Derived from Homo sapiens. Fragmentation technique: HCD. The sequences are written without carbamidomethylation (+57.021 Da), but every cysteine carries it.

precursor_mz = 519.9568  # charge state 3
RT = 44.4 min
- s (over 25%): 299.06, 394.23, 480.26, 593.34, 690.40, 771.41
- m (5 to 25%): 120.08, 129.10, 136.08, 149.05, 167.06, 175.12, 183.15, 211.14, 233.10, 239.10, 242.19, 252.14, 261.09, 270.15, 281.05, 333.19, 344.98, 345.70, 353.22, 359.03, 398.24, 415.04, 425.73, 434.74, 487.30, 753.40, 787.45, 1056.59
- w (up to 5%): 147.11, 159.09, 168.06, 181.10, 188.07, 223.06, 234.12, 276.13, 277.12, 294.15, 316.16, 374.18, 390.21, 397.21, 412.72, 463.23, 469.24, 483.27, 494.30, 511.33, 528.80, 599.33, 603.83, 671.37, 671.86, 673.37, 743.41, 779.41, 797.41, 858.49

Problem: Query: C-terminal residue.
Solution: Arginine, i.e. R.

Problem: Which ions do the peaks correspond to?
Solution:
175.12 y(1) +R
333.19 y(3) +TG
480.26 y(4) +F
593.34 y(5) +I
690.40 y(6) +P
345.70 y(6)++
787.45 y(7) +P
394.23 y(7)++
858.49 y(8) +A
1056.59 y(10) +PT
528.80 y(10)++
261.09 b(2) +ME
374.18 b(3) +L
599.33 b(5) +KP
771.41 b(7) +TA
434.74 b(8)++ +P
316.16 y(3)-NH3
463.23 y(4)-NH3
673.37 y(6)-NH3
753.40 b(7)-H2O
425.73 b(8)-H2O++
233.10 a(2)
743.41 a(7)
183.15 internal PI-CO
211.14 internal PI
242.19 internal LK
252.14 internal PTA-H2O
270.15 internal PTA
398.24 internal KPTA
120.08 immonium F

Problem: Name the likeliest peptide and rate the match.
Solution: MELKPTAPPIFTGR
Certainty: 99%
Also possible: none

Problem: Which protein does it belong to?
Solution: Hyaluronidase-2 (HYAL2, Q12891), residues 21 to 34.

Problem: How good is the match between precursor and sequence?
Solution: Computed m/z 519.9534, giving +6.5 ppm error.

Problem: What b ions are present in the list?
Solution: b2, b3, b5, b7 and b8.